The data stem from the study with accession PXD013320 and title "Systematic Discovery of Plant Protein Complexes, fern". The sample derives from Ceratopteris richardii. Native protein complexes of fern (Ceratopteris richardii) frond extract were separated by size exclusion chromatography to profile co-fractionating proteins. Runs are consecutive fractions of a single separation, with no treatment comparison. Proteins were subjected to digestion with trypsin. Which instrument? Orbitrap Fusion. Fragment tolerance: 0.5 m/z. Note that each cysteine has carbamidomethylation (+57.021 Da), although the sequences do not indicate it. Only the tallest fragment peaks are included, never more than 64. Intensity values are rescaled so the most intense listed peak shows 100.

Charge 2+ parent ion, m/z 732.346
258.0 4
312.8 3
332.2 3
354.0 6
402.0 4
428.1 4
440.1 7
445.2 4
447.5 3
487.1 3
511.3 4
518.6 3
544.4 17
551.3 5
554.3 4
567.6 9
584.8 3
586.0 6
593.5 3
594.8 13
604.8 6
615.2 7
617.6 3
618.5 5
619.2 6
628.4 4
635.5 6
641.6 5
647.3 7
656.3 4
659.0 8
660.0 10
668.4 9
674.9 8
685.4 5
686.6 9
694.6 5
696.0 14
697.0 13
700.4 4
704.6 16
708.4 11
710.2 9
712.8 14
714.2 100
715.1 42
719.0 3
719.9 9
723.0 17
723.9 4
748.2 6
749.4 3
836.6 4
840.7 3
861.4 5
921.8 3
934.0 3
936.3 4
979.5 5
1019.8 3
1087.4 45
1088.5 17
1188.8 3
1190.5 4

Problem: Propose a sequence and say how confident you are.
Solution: QETKGDDATEIEK
Certainty: confident, 98%

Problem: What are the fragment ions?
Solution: y5 (619.2); y12(2+) (668.4); b4 (487.1); b5 +G (544.4); b11(2+) or y11-H2O(2+) (594.8)